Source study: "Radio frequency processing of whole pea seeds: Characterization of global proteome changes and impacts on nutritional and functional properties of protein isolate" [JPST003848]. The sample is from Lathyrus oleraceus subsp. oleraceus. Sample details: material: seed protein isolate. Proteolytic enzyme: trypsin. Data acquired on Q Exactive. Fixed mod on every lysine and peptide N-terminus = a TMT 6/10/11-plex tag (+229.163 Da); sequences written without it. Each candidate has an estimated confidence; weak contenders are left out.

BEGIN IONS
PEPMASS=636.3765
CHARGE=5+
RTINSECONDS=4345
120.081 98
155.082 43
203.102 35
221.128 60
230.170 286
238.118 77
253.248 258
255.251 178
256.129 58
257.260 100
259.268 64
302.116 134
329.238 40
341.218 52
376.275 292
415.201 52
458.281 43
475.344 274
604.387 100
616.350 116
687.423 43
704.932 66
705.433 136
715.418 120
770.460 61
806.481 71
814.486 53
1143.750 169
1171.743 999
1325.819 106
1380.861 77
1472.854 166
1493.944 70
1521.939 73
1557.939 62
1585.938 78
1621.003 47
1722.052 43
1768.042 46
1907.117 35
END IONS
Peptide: VETGVVKPGM(ox)LVTFAPTGLTTEVK
Estimated confidence: near certain
Precursor error: +3.8 ppm
Intensity explained: 79%
Measured neutral mass: 3176.846 Da
Fragment matches:
| m/z | ion |
|---|---|
| 120.081 | immonium F |
| 155.082 | PG internal |
| 203.102 | TT internal |
| 230.170 | intact tag |
| 238.118 | PTG-H2O internal |
| 256.129 | PTG internal |
| 302.116 | PGM(ox) internal |
| 329.238 | b1 |
| 376.275 | y1 |
| 415.201 | PGM(ox)L internal |
| 458.281 | b2 |
| 475.344 | y2 |
| 604.387 | y3 |
| 616.350 | b4 |
| 687.423 | y4-H2O |
| 705.433 | y4 |
| 715.418 | b5 |
| 806.481 | y5 |
| 814.486 | b6 |
| 1143.750 | a7 |
| 1171.743 | b7 |
| 1325.819 | b9 |
| 1472.854 | b10 |
| 1521.939 | b11-CH4SO |
| 1557.939 | a11 |
| 1585.938 | b11 |
| 1621.003 | b12-CH4SO |
| 1722.052 | b13-CH4SO |
| 1768.042 | b13-H2O |